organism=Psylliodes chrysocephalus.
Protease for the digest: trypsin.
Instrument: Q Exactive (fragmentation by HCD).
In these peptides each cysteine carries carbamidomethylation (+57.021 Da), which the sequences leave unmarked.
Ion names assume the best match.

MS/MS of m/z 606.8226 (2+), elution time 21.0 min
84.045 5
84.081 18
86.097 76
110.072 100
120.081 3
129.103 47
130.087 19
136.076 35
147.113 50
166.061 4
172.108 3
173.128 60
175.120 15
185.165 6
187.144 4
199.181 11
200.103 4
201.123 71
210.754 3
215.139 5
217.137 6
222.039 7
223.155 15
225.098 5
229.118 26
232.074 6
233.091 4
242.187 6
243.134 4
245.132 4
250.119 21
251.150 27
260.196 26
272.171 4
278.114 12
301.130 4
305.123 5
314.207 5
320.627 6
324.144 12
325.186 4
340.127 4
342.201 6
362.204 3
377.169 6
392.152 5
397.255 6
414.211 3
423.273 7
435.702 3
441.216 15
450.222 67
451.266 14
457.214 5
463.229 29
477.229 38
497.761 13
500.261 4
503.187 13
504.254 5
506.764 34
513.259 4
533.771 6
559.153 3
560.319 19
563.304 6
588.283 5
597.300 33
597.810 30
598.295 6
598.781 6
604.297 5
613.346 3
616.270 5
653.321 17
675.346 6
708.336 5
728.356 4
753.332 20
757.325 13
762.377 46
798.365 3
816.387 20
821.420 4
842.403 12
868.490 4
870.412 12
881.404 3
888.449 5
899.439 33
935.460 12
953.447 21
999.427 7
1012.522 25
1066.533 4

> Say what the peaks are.
y1 +K at 147.11, y2 +I at 260.20, y3 +H at 397.26, y4 +Y at 560.32, y5 +D at 675.35, y6 +S at 762.38, y7 +H at 899.44, y7²⁺ at 450.22, y8 +L at 1012.52, y8²⁺ at 506.76, y9²⁺ +L at 563.30, b2 +SL at 201.12, b3 +L at 314.21, b4 +H at 451.27, b6 +SD at 653.32, b7 +Y at 816.39, b8 +H at 953.45, b8²⁺ at 477.23, b9 +I at 1066.53, b9²⁺ at 533.77, y1-H2O at 129.10, y1-NH3 at 130.09, y2-H2O at 242.19, y7-H2O²⁺ at 441.22, y8-H2O²⁺ at 497.76, a2 at 173.13, a4 at 423.27, internal LH-CO at 223.16, internal HS at 225.10, internal LH at 251.15, internal YH at 301.13, internal HSD at 340.13, internal YHI at 414.21, internal HSDY at 503.19, Imm-K-NH3 at 84.08, Imm-L/I at 86.10, Imm-H at 110.07, Imm-Y at 136.08

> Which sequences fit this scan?
SLLHSDYHIK
Reliability: confident

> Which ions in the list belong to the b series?
b2, b3, b4, b6, b7, b8 and b9.

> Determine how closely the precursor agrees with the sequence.
The calculated m/z comes out at 606.8222, for an error of +0.6 ppm.

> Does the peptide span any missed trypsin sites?
Zero missed sites.

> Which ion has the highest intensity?
The peak at m/z 110.072 is Imm-H: the immonium ion of histidine.